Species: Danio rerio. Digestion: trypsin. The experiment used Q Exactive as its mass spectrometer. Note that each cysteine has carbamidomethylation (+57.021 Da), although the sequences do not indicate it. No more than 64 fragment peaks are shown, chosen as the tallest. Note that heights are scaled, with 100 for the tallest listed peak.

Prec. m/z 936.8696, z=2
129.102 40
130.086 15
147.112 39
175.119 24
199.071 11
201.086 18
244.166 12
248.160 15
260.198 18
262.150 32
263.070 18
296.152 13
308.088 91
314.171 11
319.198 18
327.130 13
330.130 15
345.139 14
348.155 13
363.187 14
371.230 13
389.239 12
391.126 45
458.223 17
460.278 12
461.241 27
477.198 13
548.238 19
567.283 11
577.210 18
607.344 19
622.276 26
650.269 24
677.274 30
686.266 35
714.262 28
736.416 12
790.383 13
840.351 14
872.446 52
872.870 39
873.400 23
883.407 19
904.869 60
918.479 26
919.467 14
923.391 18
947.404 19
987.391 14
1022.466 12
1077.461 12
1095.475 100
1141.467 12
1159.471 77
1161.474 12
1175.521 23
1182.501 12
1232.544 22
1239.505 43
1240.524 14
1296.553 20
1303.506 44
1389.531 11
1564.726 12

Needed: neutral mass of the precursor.
Take the m/z, subtract 1.00728, multiply what remains by 2, and you get 1871.725 Da.

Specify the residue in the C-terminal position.
Lysine, written K.

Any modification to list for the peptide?
Yes, this peptide carries oxidation on M2 and oxidation on M12.

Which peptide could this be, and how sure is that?
DM[Oxidation]QWHPDGCYTM[Oxidation]ATK
Probability correct: 0.99

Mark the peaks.
129.102: y1-H2O+
130.086: y1-NH3+
147.112: y1+
199.071: b2-CH4SO+
248.160: y2+
263.070: b2+
319.198: y3+
327.130: b3-CH4SO+
391.126: b3+
567.283: y5+
577.210: b4+
650.269: b5-CH4SO+
714.262: b5+
904.869: precursor-CH4SO++
947.404: y8+
1095.475: y10-CH4SO+
1141.467: y10-H2O+
1159.471: y10+
1232.544: y11-CH4SO+
1296.553: y11+

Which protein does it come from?
Crystallin, beta B1,-like 2 (crybb1l2, A7E2K5), residues 207 to 221.

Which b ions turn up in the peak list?
b2, b3, b4 and b5.

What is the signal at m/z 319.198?
m/z 319.198 represents y3+, namely the last 3 residues (ATK), charge 1+.

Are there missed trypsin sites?
Count: 0.